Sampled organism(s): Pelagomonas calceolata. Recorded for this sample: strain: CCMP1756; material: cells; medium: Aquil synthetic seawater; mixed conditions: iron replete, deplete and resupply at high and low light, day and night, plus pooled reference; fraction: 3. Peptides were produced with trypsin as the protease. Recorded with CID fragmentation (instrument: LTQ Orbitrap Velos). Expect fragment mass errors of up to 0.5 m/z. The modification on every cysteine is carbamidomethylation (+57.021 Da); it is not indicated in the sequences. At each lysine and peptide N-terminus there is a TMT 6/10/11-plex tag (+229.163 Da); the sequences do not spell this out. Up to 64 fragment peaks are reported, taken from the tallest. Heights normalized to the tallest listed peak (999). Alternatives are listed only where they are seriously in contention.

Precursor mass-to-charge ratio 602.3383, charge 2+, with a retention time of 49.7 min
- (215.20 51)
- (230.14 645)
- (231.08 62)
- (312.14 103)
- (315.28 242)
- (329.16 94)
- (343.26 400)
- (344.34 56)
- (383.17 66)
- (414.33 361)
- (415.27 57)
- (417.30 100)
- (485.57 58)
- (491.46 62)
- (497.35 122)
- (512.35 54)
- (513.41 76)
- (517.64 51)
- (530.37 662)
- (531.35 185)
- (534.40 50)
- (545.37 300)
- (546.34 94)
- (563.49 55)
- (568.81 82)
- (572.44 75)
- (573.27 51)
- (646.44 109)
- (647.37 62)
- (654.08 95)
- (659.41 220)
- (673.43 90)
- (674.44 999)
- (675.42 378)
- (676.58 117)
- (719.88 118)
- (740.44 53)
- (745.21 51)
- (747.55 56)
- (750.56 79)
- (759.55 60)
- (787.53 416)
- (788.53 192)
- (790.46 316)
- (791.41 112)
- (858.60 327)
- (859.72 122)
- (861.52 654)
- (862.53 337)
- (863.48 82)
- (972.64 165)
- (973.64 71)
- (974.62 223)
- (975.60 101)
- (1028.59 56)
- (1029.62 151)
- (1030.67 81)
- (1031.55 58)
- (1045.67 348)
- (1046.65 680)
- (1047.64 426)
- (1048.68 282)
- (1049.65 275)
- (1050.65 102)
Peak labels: [(417.30, "y4"), (530.37, "y5 +I"), (659.41, "y6 +E"), (790.46, "y7 +M"), (861.52, "y8 +A"), (343.26, "b1 +L"), (414.33, "b2 +A"), (545.37, "b3 +M"), (674.44, "b4 +E"), (787.53, "b5 +I"), (858.60, "b6 +A"), (972.64, "b7 +N"), (1029.62, "b8 +G"), (215.20, "y2-NH3"), (329.16, "y3-NH3"), (512.35, "y5-H2O"), (513.41, "y5-NH3"), (315.28, "a1"), (646.44, "a4"), (759.55, "a5"), (415.27, "b2 iso1"), (531.35, "y5 iso1"), (546.34, "b3 iso1"), (675.42, "b4 iso1"), (788.53, "b5 iso1"), (791.41, "y7 iso1"), (859.72, "b6 iso1"), (862.53, "y8 iso1"), (973.64, "b7 iso1"), (1030.67, "b8 iso1")]
Candidate sequences:
#1 LAMEIANGR (very high, 99%)
Modified residues: only the fixed ones
Elemental formula: C48[13C]4H91N14[15N]O15S
Error: -2.0 ppm
Intensity explained: 60%
Bonds covered: 8 of 8
Order taken from the database: none